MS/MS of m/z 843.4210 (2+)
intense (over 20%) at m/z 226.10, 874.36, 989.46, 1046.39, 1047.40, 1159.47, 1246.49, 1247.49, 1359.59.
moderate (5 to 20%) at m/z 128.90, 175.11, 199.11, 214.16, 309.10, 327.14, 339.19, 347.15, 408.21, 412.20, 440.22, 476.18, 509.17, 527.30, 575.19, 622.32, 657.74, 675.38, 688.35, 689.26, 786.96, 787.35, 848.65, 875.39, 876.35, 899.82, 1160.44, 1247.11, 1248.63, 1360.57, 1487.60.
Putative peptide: TPQISIGDGEIVEGDR
Reliability: very high
Mods: none | Theoretical neutral mass: 1684.8268 Da | Precursor error: +0.4 ppm | Backbone bonds with an ion: 12 of 15 | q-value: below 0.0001 | Residues the ladder does not order: T1-P2, G9-E10, G14-D15
Interpreted peaks:
175.11 → y1
199.11 → b2
309.10 → b3-H2O
327.14 → b3
347.15 → y3
412.20 → a4
440.22 → b4
476.18 → y4
509.17 → b5-H2O
527.30 → b5
575.19 → y5
622.32 → b6-H2O
688.35 → y6
689.26 → y6 isotope
874.36 → y8
875.39 → y8 isotope
989.46 → y9
1046.39 → y10
1047.40 → y10 isotope
1159.47 → y11
1160.44 → y11 isotope
1246.49 → y12
1359.59 → y13
1360.57 → y13 isotope
1487.60 → y14

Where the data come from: Sample origin: Trichodesmium erythraeum IMS101. The sample: strain: IMS101. Digestion of the proteins employed trypsin. For these measurements the instrument was Orbitrap Fusion. Fragments were measured at unit resolution, so match them within 0.5 m/z.